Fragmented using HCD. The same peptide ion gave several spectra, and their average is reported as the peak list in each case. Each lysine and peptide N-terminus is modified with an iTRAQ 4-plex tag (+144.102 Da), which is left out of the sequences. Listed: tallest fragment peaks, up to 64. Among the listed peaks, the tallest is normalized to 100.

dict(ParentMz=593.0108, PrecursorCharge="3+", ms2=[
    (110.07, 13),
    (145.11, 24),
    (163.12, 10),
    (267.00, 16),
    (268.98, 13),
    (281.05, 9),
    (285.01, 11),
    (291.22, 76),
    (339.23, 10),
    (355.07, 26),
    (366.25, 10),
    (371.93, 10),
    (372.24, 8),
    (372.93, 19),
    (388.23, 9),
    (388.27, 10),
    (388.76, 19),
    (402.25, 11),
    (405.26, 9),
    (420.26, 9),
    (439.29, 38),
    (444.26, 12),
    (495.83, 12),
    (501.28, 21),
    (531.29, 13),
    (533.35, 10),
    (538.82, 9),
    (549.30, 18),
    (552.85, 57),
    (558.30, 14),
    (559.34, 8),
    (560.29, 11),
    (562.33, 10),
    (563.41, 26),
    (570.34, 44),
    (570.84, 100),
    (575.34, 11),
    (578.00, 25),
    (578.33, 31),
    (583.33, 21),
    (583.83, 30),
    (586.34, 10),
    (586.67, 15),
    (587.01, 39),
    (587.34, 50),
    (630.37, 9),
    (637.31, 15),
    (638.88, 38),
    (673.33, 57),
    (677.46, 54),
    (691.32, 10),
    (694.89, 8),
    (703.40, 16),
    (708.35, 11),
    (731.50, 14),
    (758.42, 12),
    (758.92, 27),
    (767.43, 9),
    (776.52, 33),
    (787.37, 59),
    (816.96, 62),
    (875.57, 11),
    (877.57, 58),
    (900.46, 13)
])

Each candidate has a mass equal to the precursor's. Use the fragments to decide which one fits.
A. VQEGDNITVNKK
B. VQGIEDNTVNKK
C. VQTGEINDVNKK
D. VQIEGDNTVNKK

VQEGDNITVNKK, labeled A. Ion matches (b and y): 19 for A, 12 for B, 9 for C and 12 for D.

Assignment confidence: 0.99
Peak assignments:
145.11 → intact tag
291.22 → y1+
339.23 → y3++
372.24 → b2+
388.76 → y4++
439.29 → y5++
495.83 → y6++
501.28 → b3+
552.85 → y7++
558.30 → b4+
563.41 → y2+
587.01 → precursor-H2O+++
587.34 → precursor-NH3+++
630.37 → y9-NH3++
638.88 → y9++
673.33 → b5+
677.46 → y3+
703.40 → y10++
758.42 → y11-H2O++
758.92 → y11-NH3++
767.43 → y11++
776.52 → y4+
787.37 → b6+
877.57 → y5+
900.46 → b7+